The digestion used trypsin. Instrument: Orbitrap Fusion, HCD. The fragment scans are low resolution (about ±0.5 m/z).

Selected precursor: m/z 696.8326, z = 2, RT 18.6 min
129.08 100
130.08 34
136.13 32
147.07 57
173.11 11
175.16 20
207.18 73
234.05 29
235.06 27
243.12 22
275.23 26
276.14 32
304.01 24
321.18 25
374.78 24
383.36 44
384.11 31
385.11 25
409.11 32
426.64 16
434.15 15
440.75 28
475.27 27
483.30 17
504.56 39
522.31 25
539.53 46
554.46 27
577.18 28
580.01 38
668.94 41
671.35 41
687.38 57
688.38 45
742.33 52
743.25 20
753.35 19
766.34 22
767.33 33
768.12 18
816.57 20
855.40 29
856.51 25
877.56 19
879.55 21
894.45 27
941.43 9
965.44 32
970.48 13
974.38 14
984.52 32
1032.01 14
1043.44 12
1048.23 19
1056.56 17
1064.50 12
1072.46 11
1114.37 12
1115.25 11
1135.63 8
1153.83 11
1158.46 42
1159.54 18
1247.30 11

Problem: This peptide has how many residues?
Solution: 13 residues.

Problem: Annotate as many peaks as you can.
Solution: y1 +K at 147.07 | y2 +S at 234.05 | y3 +S at 321.18 | y6 +HNV at 671.35 | y7 +A at 742.33 | y8 +I at 855.40 | y9 +E at 984.52 | y11 +CA at 1158.46 | y11^2 at 580.01 | b2 +SF at 235.06 | b4 +CA at 409.11 | b10 at 1072.46 | y1-H2O at 129.08 | a2 at 207.18 | y7 13C at 743.25

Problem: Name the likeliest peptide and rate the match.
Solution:
1. SFCAEIAHNVSSK [secure]

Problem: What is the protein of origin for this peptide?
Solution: 60S ribosomal protein L32 (XELAEV_18023939mg, A0A974D5Y4), residues 126 to 138; it is shared, with other genes numbering 2.

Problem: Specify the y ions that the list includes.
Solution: y1, y2, y3, y6, y7, y8, y9 and y11.

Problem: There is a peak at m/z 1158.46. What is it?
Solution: It is y11 at m/z 1158.46: the last 11 residues (CAEIAHNVSSK), charge 1+.

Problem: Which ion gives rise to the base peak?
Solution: m/z 129.08 is assigned as y1-H2O, that is, the last residue (K), charge 1+ after loss of water.